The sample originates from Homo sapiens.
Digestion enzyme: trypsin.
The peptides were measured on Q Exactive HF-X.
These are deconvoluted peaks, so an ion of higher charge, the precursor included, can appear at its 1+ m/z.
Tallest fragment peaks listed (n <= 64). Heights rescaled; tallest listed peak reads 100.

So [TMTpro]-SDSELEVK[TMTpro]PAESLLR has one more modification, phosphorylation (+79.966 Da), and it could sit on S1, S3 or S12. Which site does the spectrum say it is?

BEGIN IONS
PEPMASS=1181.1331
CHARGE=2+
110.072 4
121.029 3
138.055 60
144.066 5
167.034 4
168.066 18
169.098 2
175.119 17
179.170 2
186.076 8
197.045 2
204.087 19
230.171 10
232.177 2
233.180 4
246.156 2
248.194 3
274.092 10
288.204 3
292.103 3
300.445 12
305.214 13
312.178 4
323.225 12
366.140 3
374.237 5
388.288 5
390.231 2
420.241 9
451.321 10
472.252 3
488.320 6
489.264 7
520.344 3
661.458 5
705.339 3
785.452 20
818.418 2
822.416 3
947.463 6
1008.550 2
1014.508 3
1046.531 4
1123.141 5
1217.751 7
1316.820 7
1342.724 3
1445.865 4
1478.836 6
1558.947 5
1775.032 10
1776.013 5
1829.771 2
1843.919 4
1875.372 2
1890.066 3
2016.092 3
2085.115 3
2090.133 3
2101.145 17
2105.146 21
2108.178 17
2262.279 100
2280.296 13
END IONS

A fit to y13 at 1775.032 and y14 at 1890.066 is obtained with S1 and not with S3. S1 accounts for y7 at 785.452, y9 at 1316.820 and y13 at 1775.032, which S12 cannot do. Answer: S1 ([TMTpro]-S[Phospho]DSELEVK[TMTpro]PAESLLR).

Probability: 99%
Matched peaks:
- y1, 175.119
- y2, 288.204
- y4, 488.320
- y7, 785.452
- y8, 1217.751
- y9, 1316.820
- y10, 1445.865
- y11, 1558.947
- y13, 1775.032
- y14, 1890.066
- b2-98, 489.264
- b4-98, 705.339
- b5-98, 818.418
- b6-98, 947.463
- b7-98, 1046.531
- b8-98, 1478.836
- tag ion, 305.214